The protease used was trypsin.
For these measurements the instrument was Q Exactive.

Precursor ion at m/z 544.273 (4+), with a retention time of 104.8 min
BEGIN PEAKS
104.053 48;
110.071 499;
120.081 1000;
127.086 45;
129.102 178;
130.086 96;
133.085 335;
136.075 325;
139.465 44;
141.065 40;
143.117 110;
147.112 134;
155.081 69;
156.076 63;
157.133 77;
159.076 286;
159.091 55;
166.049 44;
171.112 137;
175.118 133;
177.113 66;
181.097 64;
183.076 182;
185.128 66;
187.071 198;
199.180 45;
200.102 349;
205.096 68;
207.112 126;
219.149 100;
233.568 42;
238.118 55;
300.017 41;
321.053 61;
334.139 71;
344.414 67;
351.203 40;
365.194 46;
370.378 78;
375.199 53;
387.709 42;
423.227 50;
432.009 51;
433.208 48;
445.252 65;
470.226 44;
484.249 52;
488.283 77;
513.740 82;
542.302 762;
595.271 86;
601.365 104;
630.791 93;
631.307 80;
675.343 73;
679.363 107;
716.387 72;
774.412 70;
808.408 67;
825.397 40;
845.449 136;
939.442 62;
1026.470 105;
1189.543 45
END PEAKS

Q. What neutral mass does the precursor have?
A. Take the m/z, subtract 1.00728, multiply what remains by 4, and you get 2173.063 Da.

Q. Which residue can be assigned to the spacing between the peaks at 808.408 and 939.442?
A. Difference 131.034, in line with methionine (M) (residue mass 131.040).

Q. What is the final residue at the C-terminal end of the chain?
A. R = arginine.

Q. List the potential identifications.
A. DAFVGPTLIAYSMEHPGAAAR
How sure: 99%
Could also be: none found

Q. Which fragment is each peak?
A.
- y1, 175.12
- y5, 445.25
- y6, 542.30
- y7, 679.36
- y8, 808.41
- y9, 939.44
- y9^2, 470.23
- y10, 1026.47
- y10^2, 513.74
- y11, 1189.54
- y11^2, 595.27
- y12^2, 630.79
- b2, 187.07
- b3, 334.14
- b4, 433.21
- a2, 159.08
- internal GP-CO, 127.09
- internal GP, 155.08
- internal IA-CO, 157.13
- internal IA, 185.13
- internal GAA, 200.10
- internal AFVG, 375.20
- immonium M, 104.05
- immonium H, 110.07
- immonium F, 120.08
- immonium Y, 136.08

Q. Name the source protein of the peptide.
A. Large ribosomal subunit protein uL10 (rplJ, P0A7J5, Escherichia coli), residues 74 to 94.